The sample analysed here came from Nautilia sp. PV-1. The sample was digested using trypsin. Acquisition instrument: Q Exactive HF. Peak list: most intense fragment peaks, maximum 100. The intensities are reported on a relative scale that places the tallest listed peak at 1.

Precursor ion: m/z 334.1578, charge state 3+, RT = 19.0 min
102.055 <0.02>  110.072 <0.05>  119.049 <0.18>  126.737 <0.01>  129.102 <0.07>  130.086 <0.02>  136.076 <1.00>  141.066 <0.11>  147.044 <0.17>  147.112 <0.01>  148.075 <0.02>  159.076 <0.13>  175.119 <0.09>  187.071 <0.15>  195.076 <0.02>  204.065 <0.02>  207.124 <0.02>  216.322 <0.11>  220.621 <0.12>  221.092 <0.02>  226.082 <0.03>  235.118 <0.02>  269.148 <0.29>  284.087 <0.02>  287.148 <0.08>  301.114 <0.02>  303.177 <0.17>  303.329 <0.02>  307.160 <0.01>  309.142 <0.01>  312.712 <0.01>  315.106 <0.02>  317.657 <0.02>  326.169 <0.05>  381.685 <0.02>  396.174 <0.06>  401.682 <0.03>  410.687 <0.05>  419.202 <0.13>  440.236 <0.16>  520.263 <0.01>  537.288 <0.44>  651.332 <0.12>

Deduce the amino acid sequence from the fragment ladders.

The precursor has m/z 334.1578 and charge 3+, which gives a neutral mass of 999.452 Da.

y ladder from the C-terminus, baseline water + proton = 19.018:
y1 175.119: +156.101 = R
y2 303.177: +128.058 = Q
y3 440.236: +137.059 = H
y4 537.288: +97.052 = P
y5 651.332: +114.044 = N
From: last y ion; to: whole peptide (MH+); difference: 349.13 = a gap consistent with W + Y

These singly charged ions give only part of the sequence: [349.13]NPHQR.

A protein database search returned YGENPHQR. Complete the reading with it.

349.13: YGE, 349.127 by calculation
Whole peptide: calculated 999.452 Da, measured 999.452.

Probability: 0.99
Fragment ions: {"Y immonium": 136.076, "y4": 537.288, "y4++": 269.148, "y2": 303.177, "y3": 440.236, "int(GE)": 187.071, "y7++": 419.202, "int(GE-CO)": 159.076, "y5": 651.332, "y3++": 220.621, "y1": 175.119, "y7-NH3++": 410.687, "H immonium": 110.072, "y5++": 326.169, "y6-H2O++": 381.685, "y5-NH3++": 317.657, "int(GEN)": 301.114, "E immonium": 102.055, "int(PH)": 235.118, "b2": 221.092, "int(PH-CO)": 207.124, "y4-NH3": 520.263}